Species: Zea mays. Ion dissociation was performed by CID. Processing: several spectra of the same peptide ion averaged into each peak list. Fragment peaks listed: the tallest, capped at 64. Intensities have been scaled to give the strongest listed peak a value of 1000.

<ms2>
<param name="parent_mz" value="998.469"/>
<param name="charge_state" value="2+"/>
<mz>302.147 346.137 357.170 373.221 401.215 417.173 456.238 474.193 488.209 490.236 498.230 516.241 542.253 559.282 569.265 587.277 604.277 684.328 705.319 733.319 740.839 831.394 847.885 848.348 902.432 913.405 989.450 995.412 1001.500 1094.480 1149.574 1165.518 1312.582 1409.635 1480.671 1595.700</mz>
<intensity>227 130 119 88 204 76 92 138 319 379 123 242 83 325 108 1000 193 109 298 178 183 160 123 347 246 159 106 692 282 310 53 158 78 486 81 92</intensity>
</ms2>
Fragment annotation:
y4+ 490.236
y5+ 604.277
y6+ 733.319
y7+ 848.348
y8+ 995.412
y9+ 1094.480
y10+ 1165.518
y11+ 1312.582
y12+ 1409.635
y12++ 705.319
y13+ 1480.671
y13++ 740.839
y14+ 1595.700
y15++ 847.885
y16++ 913.405
b3+ 302.147
b4+ 401.215
b5+ 516.241
b6+ 587.277
b7+ 684.328
b8+ 831.394
b9+ 902.432
b10+ 1001.500
b5-H2O+ 498.230
b6-H2O+ 569.265
a4+ 373.221
a6+ 559.282
p-H2O++ 989.450
int. MVD 346.137
int. MVDA 417.173
Potential peptides:
  GIMVDAPFAVFDENPSMR (high, 99%)
Formula: C88H134N22O27S2; Theoretical neutral mass: 1994.9230 Da; Intensity explained: 90%